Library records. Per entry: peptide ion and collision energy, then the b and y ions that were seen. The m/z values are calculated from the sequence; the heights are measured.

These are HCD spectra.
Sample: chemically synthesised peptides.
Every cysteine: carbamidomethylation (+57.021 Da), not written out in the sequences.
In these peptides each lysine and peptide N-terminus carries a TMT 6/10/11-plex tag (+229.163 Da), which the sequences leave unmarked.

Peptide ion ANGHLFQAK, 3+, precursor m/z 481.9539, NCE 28
{288.189, 4} [y3++]
{305.169, 100} [b4++]
{361.711, 66} [b5++]
{376.276, 26} [y1]
{415.250, 2} [b2]
{418.266, 1} [y5++]
{435.245, 20} [b6++]
{447.313, 55} [y2]
{472.272, 16} [b3]
{499.274, 13} [b7++]
{534.793, 3} [b8++]
{575.371, 47} [y3]
{609.331, 44} [b4]
{722.440, 46} [y4]
{835.524, 6} [y5]
{869.483, 2} [b6]

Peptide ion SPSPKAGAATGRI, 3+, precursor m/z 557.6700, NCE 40
{132.102, 9} [y1]
{317.202, 83} [b1]
{478.302, 30} [b5++]
{501.287, 22} [b3]
{513.821, 17} [b6++]
{517.309, 4} [y5]
{542.332, 26} [b7++]
{577.850, 48} [b8++]
{585.861, 43} [y10++]
{588.346, 4} [y6]
{613.369, 43} [b9++]
{629.377, 9} [y11++]
{645.368, 17} [y7]
{663.893, 22} [b10++]
{677.904, 100} [y12++]
{692.403, 22} [b11++]
{716.405, 17} [y8]

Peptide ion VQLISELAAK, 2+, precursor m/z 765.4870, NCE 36
{329.239, 84} [b1]
{376.276, 60} [y1]
{447.313, 55} [y2]
{457.297, 96} [b2]
{518.350, 55} [y3]
{570.381, 87} [b3]
{631.434, 49} [y4]
{683.465, 75} [b4]
{760.477, 25} [y5]
{770.497, 23} [b5]
{847.509, 100} [y6]
{899.540, 50} [b6]
{960.593, 56} [y7]
{1012.624, 38} [b7]
{1073.677, 33} [y8]
{1083.661, 42} [b8]
{1154.698, 21} [b9]
{1201.735, 55} [y9]

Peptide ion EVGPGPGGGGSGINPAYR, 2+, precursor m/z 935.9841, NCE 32
{175.119, 30} [y1]
{338.182, 5} [y2]
{359.213, 100} [b1]
{409.219, 2} [y3]
{458.281, 88} [b2]
{506.272, 33} [y4]
{515.303, 73} [b3]
{601.799, 14} [y13++]
{612.355, 7} [b4]
{620.315, 13} [y5]
{630.310, 5} [y14++]
{669.377, 34} [b5]
{678.836, 35} [y15++]
{707.347, 20} [y16++]
{733.399, 3} [y6]
{756.881, 13} [y17++]
{766.430, 3} [b6]
{790.421, 8} [y7]
{823.451, 8} [b7]
{877.453, 5} [y8]
{880.473, 9} [b8]
{991.496, 11} [y10]
{994.516, 4} [b10]
{1048.517, 12} [y11]
{1081.548, 6} [b11]
{1105.538, 9} [y12]
{1138.569, 10} [b12]
{1202.591, 31} [y13]
{1251.653, 13} [b13]
{1259.613, 13} [y14]
{1356.666, 48} [y15]
{1365.696, 27} [b14]
{1413.687, 77} [y16]
{1512.755, 37} [y17]
{1533.786, 4} [b16]
{1696.849, 7} [b17]

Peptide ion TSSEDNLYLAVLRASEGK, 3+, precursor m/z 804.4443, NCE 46
{331.218, 38} [b1]
{376.276, 33} [y1]
{418.250, 25} [b2]
{433.297, 51} [y2]
{495.301, 5} [y7++]
{505.282, 18} [b3]
{562.340, 10} [y3]
{634.325, 25} [b4]
{649.372, 26} [y4]
{720.409, 34} [y5]
{749.352, 82} [b5]
{831.991, 8} [y13++]
{863.394, 100} [b6]
{976.478, 53} [b7]
{1139.542, 16} [b8]
{1252.626, 4} [b9]
{1272.784, 6} [y10]

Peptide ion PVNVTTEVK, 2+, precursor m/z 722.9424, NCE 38
{376.276, 100} [y1]
{426.291, 21} [b2]
{475.344, 22} [y2]
{540.334, 40} [b3]
{604.387, 11} [y3]
{639.403, 21} [b4]
{705.434, 16} [y4]
{740.450, 16} [b5]
{806.482, 24} [y5]
{841.498, 9} [b6]
{905.551, 11} [y6]
{970.541, 19} [b7]
{1019.593, 19} [y7]
{1069.609, 24} [b8]